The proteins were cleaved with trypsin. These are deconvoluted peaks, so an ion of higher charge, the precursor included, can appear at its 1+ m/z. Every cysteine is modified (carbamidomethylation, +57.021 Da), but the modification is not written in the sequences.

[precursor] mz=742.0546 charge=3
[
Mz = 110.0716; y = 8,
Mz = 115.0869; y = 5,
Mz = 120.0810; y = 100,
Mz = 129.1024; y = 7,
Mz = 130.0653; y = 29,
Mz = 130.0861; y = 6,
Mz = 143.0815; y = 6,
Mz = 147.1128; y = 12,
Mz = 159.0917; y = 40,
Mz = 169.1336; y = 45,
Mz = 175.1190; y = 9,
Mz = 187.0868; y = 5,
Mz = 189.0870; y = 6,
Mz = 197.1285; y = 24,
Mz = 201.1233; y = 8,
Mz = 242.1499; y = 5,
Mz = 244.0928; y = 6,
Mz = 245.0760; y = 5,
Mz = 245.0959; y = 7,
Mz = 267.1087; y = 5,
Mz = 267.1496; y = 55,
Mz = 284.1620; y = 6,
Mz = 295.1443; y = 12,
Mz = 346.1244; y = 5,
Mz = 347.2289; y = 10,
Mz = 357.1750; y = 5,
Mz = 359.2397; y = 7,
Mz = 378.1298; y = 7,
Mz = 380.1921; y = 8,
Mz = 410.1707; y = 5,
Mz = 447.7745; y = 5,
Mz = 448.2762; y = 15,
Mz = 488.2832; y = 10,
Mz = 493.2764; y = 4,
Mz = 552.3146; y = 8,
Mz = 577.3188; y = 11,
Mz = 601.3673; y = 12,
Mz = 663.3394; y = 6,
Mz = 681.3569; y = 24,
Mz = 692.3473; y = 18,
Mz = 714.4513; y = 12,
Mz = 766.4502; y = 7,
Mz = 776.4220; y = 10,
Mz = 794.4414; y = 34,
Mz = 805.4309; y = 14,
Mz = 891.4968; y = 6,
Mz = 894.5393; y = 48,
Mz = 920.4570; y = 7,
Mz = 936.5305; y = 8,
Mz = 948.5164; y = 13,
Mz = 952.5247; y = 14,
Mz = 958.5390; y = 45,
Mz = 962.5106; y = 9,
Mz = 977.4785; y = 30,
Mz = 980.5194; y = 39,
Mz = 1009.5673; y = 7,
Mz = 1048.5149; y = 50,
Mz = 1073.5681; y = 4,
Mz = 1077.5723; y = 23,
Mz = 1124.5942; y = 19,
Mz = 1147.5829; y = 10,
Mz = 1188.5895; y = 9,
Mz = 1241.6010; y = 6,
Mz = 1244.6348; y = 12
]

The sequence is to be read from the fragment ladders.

The precursor is at m/z 742.0546, its charge is 3+, and its neutral mass is 2223.142 Da.

The y series is read from the C-terminus and starts from water plus a proton (19.018):
y1 147.1128: +128.0950 = K
y3 347.2289: +200.1161 = perhaps L/I + S, or T + V (order unknown)
y4 448.2762: +101.0473 = T
y5 577.3188: +129.0426 = E
y6 692.3473: +115.0285 = D
y7 805.4309: +113.0836 = L/I
y8 920.4570: +115.0261 = D
y9 977.4785: +57.0215 = G
y10 1048.5149: +71.0364 = A
y11 1147.5829: +99.0680 = V
y12 1244.6348: +97.0519 = P
Subtract the last y ion from the whole peptide (MH+): 979.51 = an unresolved gap

b ions read from the N-terminal end; the starting point is a proton (1.007):
b2 189.0870: +188.0797 = perhaps G + M, or S + T (order unknown)
b? 552.3146: +363.2276 = an unresolved gap
b? 681.3569: +129.0423 = E
b? 794.4414: +113.0845 = L/I
b? 980.5194: +186.0780 = W
b? 1077.5723: +97.0529 = P

Putting the steps together: [188.0797][363.2276]ELWPVAGDLDET[200.1161]K. This is not a full sequence. Read L as L or I.

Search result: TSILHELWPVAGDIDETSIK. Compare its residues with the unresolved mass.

The gap of 188.0797 is TS, calculated 188.080.
The gap of 363.2276 is ILH, calculated 363.227.
The gap of 200.1161 is SI, calculated 200.116.
Calculated mass 2223.142 Da; observed 2223.142 Da.

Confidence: near certain
Ions assigned: Imm-H at 110.0716 | y1-H2O at 129.1024 | y1-NH3 at 130.0861 | y1 at 147.1128 | Imm-W at 159.0917 | internal PV-CO at 169.1336 | b2 at 189.0870 | internal PV at 197.1285 | internal SI at 201.1233 | internal AGD at 244.0928 | internal DE at 245.0760 | internal HE at 267.1087 | b3-H2O at 284.1620 | internal DET at 346.1244 | y3 at 347.2289 | internal AGDI at 357.1750 | internal LHE at 380.1921 | y4 at 448.2762 | internal ILHE at 493.2764 | b5 at 552.3146 | y5 at 577.3188 | b6-H2O at 663.3394 | b6 at 681.3569 | y6 at 692.3473 | a7 at 766.4502 | b7 at 794.4414 | y7 at 805.4309 | y8 at 920.4570 | a8 at 952.5247 | b8-H2O at 962.5106 | y9 at 977.4785 | b8 at 980.5194 | y10 at 1048.5149 | b9 at 1077.5723 | y11 at 1147.5829 | y12 at 1244.6348